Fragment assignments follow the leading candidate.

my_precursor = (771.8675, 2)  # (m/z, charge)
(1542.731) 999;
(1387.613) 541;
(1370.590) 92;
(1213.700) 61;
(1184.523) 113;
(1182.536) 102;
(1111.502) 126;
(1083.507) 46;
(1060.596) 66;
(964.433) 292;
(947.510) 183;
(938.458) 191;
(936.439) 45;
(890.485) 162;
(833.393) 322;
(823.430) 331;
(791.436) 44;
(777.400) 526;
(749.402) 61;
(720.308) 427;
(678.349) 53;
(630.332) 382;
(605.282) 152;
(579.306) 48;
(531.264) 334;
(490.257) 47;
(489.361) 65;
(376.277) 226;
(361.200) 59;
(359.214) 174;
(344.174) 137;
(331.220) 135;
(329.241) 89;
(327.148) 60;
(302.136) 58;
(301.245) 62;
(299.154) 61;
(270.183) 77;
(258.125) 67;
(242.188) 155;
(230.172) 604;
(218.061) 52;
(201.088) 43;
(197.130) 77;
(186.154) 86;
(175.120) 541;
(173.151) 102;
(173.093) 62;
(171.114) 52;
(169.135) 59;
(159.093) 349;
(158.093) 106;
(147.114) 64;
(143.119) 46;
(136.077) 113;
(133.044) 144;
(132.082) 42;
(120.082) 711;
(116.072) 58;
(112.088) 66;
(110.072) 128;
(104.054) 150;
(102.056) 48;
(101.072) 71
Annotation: 102.056 [imm E], 104.054 [imm M], 112.088 [imm R-NH3], 120.082 [imm F], 158.093 [y1-NH3], 159.093 [imm W], 175.120 [y1], 230.172 [cleaved tag], 258.125 [int AW], 331.220 [a1], 344.174 [y2-NH3], 359.214 [b1], 361.200 [y2], 490.257 [b2], 579.306 [y4], 605.282 [b3], 720.308 [b4], 823.430 [y6], 833.393 [b5], 936.439 [a6], 938.458 [y7], 964.433 [b6], 1083.507 [a7], 1111.502 [b7], 1182.536 [b8], 1184.523 [y9], 1542.731 [prec]
Sequence: [TMT6plex]-EMDDLMFAWR, 99%
Mods: a TMT 6/10/11-plex tag on the N-terminus; Molecular formula: C66[13C]4H104N15[15N]O19S2; Error: -0.3 ppm; Bonds covered: 9 of 9; Protein's organism: Cupriavidus necator; Neutral mass: 1541.720 Da; Order not fixed by the main ion series: none

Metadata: Species: Cupriavidus necator H16. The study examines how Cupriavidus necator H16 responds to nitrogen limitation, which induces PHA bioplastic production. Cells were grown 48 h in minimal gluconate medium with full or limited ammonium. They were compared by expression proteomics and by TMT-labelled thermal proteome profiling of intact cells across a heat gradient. Conditions of this sample: strain: H16; material: cells. Digested with trypsin. MS used: Q Exactive. Processing: isotope clusters collapsed and converted to charge 1; other peaks left as measured.